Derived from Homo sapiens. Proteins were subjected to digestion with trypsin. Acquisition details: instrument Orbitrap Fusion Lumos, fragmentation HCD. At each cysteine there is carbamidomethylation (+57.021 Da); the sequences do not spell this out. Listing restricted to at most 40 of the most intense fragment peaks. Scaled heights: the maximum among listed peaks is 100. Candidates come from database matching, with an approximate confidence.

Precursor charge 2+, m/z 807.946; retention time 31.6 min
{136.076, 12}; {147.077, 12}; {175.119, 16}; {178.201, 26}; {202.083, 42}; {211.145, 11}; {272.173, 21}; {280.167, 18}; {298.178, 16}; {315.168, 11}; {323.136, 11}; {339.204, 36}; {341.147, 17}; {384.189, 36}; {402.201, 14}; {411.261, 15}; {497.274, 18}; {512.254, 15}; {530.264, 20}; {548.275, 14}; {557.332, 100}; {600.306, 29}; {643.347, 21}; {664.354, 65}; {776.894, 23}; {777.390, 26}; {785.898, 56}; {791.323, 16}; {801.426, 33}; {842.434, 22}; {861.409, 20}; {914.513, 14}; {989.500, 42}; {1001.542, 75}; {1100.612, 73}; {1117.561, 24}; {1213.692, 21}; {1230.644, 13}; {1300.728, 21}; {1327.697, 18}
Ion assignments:
- 175.119: y1
- 202.083: b2
- 272.173: y2
- 315.168: b3
- 384.189: b4-H2O
- 402.201: b4
- 497.274: b5-H2O
- 801.426: y7
- 914.513: y8
- 1001.542: y9
- 1100.612: y10
- 1213.692: y11
- 1300.728: y12
Potential peptides: {"SNLSIVSINTVSQPR": "99%"}
Calculated monoisotopic mass: 1613.8737 Da
Bond coverage: 9 of 14
Protein: Zinc finger C3H1 domain-containing protein (ZFC3H1, O60293)
Residues: 668-682
Species: Homo sapiens